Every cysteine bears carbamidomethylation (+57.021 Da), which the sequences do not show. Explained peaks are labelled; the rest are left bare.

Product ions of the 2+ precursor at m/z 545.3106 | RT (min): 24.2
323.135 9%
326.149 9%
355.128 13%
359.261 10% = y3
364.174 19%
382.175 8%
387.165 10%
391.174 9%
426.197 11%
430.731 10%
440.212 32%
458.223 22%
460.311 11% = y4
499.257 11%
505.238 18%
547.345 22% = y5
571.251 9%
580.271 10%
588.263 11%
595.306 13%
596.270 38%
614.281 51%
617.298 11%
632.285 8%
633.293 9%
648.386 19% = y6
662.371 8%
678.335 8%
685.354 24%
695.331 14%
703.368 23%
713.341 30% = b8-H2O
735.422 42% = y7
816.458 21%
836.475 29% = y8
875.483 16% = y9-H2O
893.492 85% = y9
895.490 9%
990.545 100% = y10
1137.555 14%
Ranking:
1. VPGTSTSTVLK - 0.99
PTMs: none
Molecular formula: C47H84N12O17
Calculated mass: 1088.6077 Da
Precursor mass error: -1.0 ppm
Backbone bonds with an ion: 8 of 10
Precursor neutral mass: 1088.607 Da
Residues whose order the peaks leave open: V9-K11

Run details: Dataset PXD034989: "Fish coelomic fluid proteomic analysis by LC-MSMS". Proteins were cut into peptides with trypsin. Note that the instrument was timsTOF Pro.